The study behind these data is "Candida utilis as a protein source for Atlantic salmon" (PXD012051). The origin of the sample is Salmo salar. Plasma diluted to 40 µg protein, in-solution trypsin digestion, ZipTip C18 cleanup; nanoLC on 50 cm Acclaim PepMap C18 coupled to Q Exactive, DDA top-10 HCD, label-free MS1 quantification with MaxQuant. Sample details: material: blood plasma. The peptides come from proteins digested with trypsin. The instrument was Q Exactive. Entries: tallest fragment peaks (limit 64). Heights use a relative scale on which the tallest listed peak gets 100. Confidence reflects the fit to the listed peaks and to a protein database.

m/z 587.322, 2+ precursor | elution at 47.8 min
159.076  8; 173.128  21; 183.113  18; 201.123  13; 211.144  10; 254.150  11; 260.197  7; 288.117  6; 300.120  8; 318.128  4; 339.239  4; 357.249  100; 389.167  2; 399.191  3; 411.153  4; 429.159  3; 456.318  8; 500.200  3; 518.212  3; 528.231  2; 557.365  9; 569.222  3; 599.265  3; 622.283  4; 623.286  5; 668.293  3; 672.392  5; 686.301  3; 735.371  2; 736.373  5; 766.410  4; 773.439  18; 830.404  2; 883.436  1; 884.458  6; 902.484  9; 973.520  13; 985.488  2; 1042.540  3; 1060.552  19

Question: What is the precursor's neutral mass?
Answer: Mass (neutral) 1172.629 Da, computed as (m/z − 1.00728) × 2.

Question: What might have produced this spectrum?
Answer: ISAETDTVPLK
Probability correct: 99%

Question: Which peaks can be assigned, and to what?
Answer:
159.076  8 [int. SA]; 173.128  21 [a2]; 183.113  18 [b2-18]; 201.123  13 [b2]; 211.144  10 [int. PL]; 254.150  11 [b3-18]; 260.197  7 [y2]; 288.117  6 [int. SAE]; 300.120  8 [int. TDT-18]; 318.128  4 [int. TDT]; 339.239  4 [y3-18]; 357.249  100 [y3]; 389.167  2 [int. SAET]; 399.191  3 [none]; 411.153  4 [none]; 429.159  3 [none]; 456.318  8 [y4]; 500.200  3 [none]; 518.212  3 [none]; 528.231  2 [none]; 557.365  9 [y5]; 569.222  3 [none]; 599.265  3 [b6-18]; 622.283  4 [none]; 623.286  5 [none]; 668.293  3 [none]; 672.392  5 [y6]; 686.301  3 [none]; 735.371  2 [none]; 736.373  5 [none]; 766.410  4 [none]; 773.439  18 [y7]; 830.404  2 [none]; 883.436  1 [none]; 884.458  6 [none]; 902.484  9 [y8]; 973.520  13 [y9]; 985.488  2 [none]; 1042.540  3 [y10-18]; 1060.552  19 [y10]

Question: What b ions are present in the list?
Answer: b2.

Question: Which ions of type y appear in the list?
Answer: y2, y3, y4, y5, y6, y7, y8, y9 and y10.

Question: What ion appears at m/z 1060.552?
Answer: You are looking at y10 at m/z 1060.552, which corresponds to the last 10 residues (SAETDTVPLK), charge 1+.

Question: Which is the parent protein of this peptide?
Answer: Apolipoprotein B-100 isoform X1 (apobb.1, A0A1S3M8X5), residues 2797 to 2807; number of other genes with the same peptide: 1.